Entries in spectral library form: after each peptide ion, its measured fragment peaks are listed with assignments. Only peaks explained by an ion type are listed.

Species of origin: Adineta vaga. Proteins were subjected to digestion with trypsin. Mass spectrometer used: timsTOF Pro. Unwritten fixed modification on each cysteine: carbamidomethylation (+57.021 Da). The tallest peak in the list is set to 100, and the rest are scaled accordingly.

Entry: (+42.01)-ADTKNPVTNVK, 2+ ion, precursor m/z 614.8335
1228.656 <100> precursor
657.393 <49> y6
771.436 <33> y7
572.269 <16> b5
899.528 <15> y8
554.257 <14> b5-H2O
1000.578 <10> y9
983.475 <9> b9
461.275 <9> y4
555.246 <8> b5-NH3
754.407 <8> y7-NH3
869.435 <5> b8
558.314 <4> y10(2+)
639.385 <4> y6-H2O
412.223 <4> int NPVT
965.474 <3> b9-H2O
753.430 <3> y7-H2O
330.130 <3> b3
768.397 <3> b7
230.152 <3> int TK
851.421 <3> b8-H2O
1082.546 <3> b10
360.227 <3> y3
669.333 <2> b6
302.133 <2> a3
343.199 <2> y3-NH3
458.227 <2> b4
Confidence in the match: near certain, 99%

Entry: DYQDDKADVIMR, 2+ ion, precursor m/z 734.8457
1468.677 <100> precursor
1353.649 <6> y11
1190.586 <6> y10
1062.525 <5> y9
704.376 <4> y6
832.472 <3> y7
947.499 <2> y8
633.339 <2> y5
586.787 <2> y10-H2O(2+)
518.313 <2> y4
251.104 <1> a2
951.371 <1> b8
419.244 <1> y3
522.185 <1> b4
Confidence in the match: near certain, 99%

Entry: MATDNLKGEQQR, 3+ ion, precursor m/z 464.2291
617.300 <100> y5
745.394 <52> y6
594.803 <31> y10(2+)
858.483 <22> y7
630.325 <16> y11(2+)
621.309 <13> y11-H2O(2+)
331.127 <11> int TDN
560.279 <11> y4
728.369 <11> y6-NH3
309.154 <10> y5(2+)
972.523 <7> y8
1070.516 <6> y9-NH3
402.164 <6> int ATDN
431.240 <5> y3
Confidence in the match: near certain, 99%